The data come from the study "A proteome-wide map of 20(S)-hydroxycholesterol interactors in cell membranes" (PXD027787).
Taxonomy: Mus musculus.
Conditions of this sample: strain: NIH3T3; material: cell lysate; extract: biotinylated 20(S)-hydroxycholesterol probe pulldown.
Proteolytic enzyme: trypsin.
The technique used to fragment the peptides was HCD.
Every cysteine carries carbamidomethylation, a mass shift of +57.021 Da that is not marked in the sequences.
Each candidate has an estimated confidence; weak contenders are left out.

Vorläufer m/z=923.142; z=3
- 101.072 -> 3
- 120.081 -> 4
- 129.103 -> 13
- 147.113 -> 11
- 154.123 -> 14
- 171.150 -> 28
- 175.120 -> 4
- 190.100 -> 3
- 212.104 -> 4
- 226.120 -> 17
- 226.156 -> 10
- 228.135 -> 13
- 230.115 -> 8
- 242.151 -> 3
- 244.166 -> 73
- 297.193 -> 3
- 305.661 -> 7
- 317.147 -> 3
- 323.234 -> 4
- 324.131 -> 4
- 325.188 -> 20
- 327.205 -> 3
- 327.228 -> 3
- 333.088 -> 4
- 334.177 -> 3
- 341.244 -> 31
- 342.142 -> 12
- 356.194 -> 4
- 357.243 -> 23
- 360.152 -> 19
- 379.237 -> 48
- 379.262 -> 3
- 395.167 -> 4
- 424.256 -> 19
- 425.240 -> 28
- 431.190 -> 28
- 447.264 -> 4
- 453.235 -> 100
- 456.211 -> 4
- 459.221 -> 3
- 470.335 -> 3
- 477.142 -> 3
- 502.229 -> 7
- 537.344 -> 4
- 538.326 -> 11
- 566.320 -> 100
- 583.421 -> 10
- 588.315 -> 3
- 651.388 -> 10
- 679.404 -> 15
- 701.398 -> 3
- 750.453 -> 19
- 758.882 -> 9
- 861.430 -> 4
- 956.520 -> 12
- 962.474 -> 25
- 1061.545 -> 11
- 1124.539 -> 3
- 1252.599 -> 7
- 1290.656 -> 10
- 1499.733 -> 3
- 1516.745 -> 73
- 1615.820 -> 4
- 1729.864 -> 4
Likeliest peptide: (+43.01)-STQAAPQVVLNVPETQVTCLENGLR (85%)
PTMs: carbamylation on the N-terminus | Calculated monoisotopic mass: 2766.3970 Da | Bonds covered: 13 of 24 | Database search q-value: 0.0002 | Organism: Mus musculus | Observed mass: 2766.404 Da
Fragment assignments: 101.07 -> imm Q, 175.12 -> y1, 325.19 -> internal-PQV, 327.21 -> internal-QVV, 342.14 -> b3-H2O, 360.15 -> b3, 424.26 -> internal-PQVV, 431.19 -> b4, 456.21 -> internal-PETQ, 502.23 -> b5, 537.34 -> internal-PQVVL, 588.32 -> y5, 651.39 -> internal-PQVVLN, 701.40 -> y6, 758.88 -> y13²⁺, 861.43 -> y7, 962.47 -> y8, 1061.55 -> y9, 1290.66 -> y11, 1499.73 -> y13-NH3, 1516.75 -> y13, 1615.82 -> y14, 1729.86 -> y15